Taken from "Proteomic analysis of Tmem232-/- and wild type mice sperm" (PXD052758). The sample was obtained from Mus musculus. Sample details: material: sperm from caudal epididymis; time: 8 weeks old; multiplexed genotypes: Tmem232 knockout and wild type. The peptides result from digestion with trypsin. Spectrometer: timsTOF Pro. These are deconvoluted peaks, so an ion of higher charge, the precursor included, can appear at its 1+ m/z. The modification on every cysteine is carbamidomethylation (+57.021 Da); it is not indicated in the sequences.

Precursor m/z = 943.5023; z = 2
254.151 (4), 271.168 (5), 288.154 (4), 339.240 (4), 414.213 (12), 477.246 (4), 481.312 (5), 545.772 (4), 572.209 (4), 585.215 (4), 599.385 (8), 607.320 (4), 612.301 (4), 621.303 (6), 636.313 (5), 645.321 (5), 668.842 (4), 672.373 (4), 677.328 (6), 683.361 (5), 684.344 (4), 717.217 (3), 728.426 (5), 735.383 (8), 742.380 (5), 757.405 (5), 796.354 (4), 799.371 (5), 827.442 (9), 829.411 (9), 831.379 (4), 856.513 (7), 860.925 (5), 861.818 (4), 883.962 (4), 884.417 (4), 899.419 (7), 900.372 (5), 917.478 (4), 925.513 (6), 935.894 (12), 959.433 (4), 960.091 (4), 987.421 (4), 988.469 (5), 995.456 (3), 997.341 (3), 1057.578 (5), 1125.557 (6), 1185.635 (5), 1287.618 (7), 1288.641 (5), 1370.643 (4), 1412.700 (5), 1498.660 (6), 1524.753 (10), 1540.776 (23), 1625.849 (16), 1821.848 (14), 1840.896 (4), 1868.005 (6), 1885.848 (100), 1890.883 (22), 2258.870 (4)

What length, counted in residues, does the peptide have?
17 residues long.

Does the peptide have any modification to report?
No, none to report.

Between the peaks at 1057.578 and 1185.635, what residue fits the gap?
The interval measures 128.057 and matches glutamine (Q), residue mass 128.059.

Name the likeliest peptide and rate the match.
1. IWNSSLQSNKEPVGILT (confident)

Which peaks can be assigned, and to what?
b14+ 1540.776, b3+ 414.213, b7+ 829.411, b15++ 827.442, y6+ 599.385, y8+ 856.513, b11+ 1287.618, b8-NH3+ 899.419, y10+ 1057.578, b6-H2O+ 683.361, y11+ 1185.635, b13++ 742.380, y7+ 728.426, b6-NH3+ 684.344, b16++ 883.962, internal SSL 288.154, internal PVG 254.151

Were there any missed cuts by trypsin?
1 in total, after K10.

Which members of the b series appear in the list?
b3, b7, b11, b13, b14, b15 and b16.